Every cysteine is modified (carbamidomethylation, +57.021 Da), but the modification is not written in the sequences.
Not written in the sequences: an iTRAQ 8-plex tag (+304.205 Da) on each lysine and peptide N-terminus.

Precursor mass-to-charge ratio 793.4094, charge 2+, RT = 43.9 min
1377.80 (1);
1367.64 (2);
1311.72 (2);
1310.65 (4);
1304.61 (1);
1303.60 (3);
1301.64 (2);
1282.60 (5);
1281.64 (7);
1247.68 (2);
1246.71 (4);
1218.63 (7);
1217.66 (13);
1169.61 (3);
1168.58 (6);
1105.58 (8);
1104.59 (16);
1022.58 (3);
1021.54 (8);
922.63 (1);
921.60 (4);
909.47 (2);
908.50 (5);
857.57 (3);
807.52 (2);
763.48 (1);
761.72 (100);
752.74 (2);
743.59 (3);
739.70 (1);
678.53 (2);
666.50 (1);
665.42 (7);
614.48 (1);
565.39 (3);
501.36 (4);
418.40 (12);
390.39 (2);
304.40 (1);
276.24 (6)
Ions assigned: 276.24 [y2], 665.42 [y5], 908.50 [y7], 1021.54 [y8], 1168.58 [y9], 418.40 [b1], 565.39 [b2], 678.53 [b3], 807.52 [b4], 921.60 [b5], 1310.65 [b8], 390.39 [a1], 666.50 [y5 iso1], 909.47 [y7 iso1], 922.63 [b5 iso1], 1022.58 [y8 iso1], 1169.61 [y9 iso1], 1311.72 [b8 iso1]
Candidates:
#1 LM[Oxidation]IENPYETR (high)
Modified residues: oxidation on M2 | Theoretical neutral mass: 1584.8124 Da | Precursor mass error: -5.2 ppm | Share of listed intensity explained: 29% | Neutral mass: 1584.804 Da | Order not fixed by the main ion series: P6-E8, T9-R10

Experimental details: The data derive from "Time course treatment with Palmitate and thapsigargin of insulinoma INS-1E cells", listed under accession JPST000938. This sample is of Rattus rattus origin. Recorded for this sample: material: INS-1E insulinoma cells; strain: INS-1E. Digested with trypsin. MS/MS on LTQ Orbitrap Velos, fragmentation by CID. Fragment m/z values are accurate only to about 0.5.